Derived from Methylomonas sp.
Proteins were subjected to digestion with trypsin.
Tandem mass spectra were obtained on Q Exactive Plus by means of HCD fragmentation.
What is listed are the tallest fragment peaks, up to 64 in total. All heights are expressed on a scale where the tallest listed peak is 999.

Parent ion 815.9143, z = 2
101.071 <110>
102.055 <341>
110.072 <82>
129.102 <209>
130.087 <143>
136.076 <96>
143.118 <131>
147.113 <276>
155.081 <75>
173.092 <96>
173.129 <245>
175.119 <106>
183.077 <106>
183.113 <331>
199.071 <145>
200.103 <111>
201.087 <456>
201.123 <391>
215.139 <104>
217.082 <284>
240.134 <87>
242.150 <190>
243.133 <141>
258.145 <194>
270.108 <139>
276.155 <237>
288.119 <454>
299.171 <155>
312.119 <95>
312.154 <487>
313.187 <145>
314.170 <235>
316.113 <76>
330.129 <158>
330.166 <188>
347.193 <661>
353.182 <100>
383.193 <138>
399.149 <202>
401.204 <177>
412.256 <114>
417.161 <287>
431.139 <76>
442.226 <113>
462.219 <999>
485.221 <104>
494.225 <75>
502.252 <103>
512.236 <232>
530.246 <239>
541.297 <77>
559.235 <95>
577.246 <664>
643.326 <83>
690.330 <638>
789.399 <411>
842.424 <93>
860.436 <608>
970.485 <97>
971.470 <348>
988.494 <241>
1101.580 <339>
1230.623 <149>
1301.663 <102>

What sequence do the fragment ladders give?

Precursor m/z 815.9143 at 2+ works out to 1629.814 Da neutral mass.

For the y series, read from the C-terminus and start from water plus a proton (19.018):
y1 147.113: +128.095 = K
y2 276.155: +129.042 = E
y3 347.193: +71.038 = A
y4 462.219: +115.026 = possibly D
y5 577.246: +115.027 = D
y6 690.330: +113.084 = L/I
y7 789.399: +99.069 = V
y8 860.436: +71.037 = A
y9 988.494: +128.058 = Q
y10 1101.580: +113.086 = L/I
y11 1230.623: +129.043 = E
y12 1301.663: +71.040 = A
Subtract the last y ion from the whole peptide (MH+): 329.16 = a gap, not read here

b series (read from the N-terminus; start 1.007, a proton):
b2 201.123: +200.116 = a mass that would fit L/I + S, or T + V
b3 330.166: +129.043 = E
b4 401.204: +71.038 = A
b5 530.246: +129.042 = E
b6 643.326: +113.080 = L/I
b8 842.424: +199.098 = a mass that would fit A + Q

That gives {200.116}EAELQAVLD{115.026}AEK; these steps do not settle the rest. Any L could be I.

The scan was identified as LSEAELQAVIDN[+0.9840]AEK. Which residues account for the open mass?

The gap of 200.116 is LS, calculated 200.116.
The gap of 115.026 is N[+0.9840], calculated 115.027.
Calculated mass 1629.810 Da; observed 1629.814 Da.

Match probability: 99%
Peaks accounted for:
101.071 immonium Q
102.055 immonium E
129.102 y1-H2O
130.087 y1-NH3
147.113 y1
173.092 internal EA-CO
173.129 a2
183.077 internal EA-H2O
183.113 b2-H2O
199.071 internal SE-H2O
200.103 internal QA
201.087 internal EA
201.123 b2
215.139 internal EL-CO
217.082 internal SE
242.150 internal LQ
243.133 internal EL
258.145 y2-H2O
270.108 internal SEA-H2O
276.155 y2
288.119 internal SEA
299.171 internal QAV
312.119 internal EAE-H2O
312.154 b3-H2O
313.187 internal LQA
314.170 internal AEL
316.113 internal N[+0.9840]AE
330.129 internal EAE
330.166 b3
347.193 y3
383.193 b4-H2O
401.204 b4
412.256 internal LQAV
417.161 internal SEAE
431.139 internal DN[+0.9840]AE
442.226 internal AELQ
462.219 y4
502.252 a5
512.236 b5-H2O
530.246 b5
559.235 y5-H2O
577.246 y5
643.326 b6
690.330 y6
789.399 y7
842.424 b8
860.436 y8
970.485 y9-H2O
971.470 y9-NH3
988.494 y9
1101.580 y10
1230.623 y11
1301.663 y12